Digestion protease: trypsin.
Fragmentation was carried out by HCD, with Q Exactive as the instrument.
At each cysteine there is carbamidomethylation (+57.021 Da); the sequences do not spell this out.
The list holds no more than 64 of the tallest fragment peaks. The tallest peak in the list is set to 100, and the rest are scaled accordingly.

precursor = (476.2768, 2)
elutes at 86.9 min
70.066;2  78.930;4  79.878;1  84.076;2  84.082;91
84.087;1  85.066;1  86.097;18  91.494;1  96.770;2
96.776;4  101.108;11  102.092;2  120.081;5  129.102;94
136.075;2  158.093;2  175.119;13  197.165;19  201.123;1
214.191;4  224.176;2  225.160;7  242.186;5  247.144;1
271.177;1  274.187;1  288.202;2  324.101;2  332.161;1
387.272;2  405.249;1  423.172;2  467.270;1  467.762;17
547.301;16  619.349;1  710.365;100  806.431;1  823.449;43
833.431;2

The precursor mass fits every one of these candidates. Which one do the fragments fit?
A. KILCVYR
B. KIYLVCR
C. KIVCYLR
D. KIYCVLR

D; KIYCVLR. The number of matched b and y ions is 4 for A, 6 for B, 5 for C and 8 for D.

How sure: 0.99
Peak assignments:
  710.365 y5
  84.082 imm(K-NH3)
  823.449 y6
  86.097 imm(L/I)
  467.762 prec-NH3++
  547.301 y4
  175.119 y1
  101.108 a1
  225.160 b2-NH3
  242.186 b2
  214.191 a2
  224.176 b2-H2O
  136.075 imm(Y)
  423.172 YCV internal
  387.272 y3
  288.202 y2
  158.093 y1-NH3
  324.101 YC internal
  271.177 y2-NH3
  467.270 prec-H2O++
  405.249 b3